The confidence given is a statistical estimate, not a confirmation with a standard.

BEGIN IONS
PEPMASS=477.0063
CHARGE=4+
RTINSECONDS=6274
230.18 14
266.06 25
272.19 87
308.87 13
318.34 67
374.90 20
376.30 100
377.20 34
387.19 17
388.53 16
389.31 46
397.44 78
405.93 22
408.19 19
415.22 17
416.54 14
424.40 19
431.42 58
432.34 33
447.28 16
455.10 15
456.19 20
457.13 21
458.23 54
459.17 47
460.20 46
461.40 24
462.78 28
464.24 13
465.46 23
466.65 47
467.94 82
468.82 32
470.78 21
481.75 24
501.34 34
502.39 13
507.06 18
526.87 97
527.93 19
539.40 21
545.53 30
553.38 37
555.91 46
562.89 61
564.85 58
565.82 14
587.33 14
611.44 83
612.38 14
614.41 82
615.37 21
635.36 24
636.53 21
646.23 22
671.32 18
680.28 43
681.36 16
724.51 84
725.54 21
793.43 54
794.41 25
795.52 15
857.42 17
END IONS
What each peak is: y(2)+ = 272.19, y(3)+ = 387.19, y(4)+ = 458.23, y(5)+ = 587.33, y(10)++ = 564.85, y(11)++ = 646.23, y(11)+++ = 431.42, b(3)+ = 501.34, b(4)+ = 614.41, b(8)++ = 562.89, b(9)++ = 611.44, b(11)++ = 724.51, b(3)+ iso1 = 502.39, b(4)+ iso1 = 615.37
Suggested sequence: (tmt)-EAALYPHLPPEADPR
Certainty: 99%
Alternatives: nothing close
PTMs: a TMT 6/10/11-plex tag on the N-terminus | Elemental formula: C84[13C]4H134N21[15N]O25 | Monoisotopic mass: 1903.9995 Da | Source protein: Sequestosome-1 (SQSTM1, Q13501) | Protein's organism: Homo sapiens | Residues whose order the peaks leave open: E1-A3, P6-L8, P14-R15

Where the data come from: Material from Homo sapiens was analysed. Proximity-labeling proteomics compared the interaction partners of the closely related G protein subunits Gαi1 and Gαi2 to explain why Gαi1 engages targets such as PDZ-RhoGEF more strongly. Labeled proteins were digested on bead, multiplexed with TMT 11-plex and fractionated, so each run mixes all conditions. Enzyme: trypsin. The mass spectrometer used was Orbitrap Fusion, with CID as the fragmentation method. Expect fragment mass errors of up to 0.5 m/z.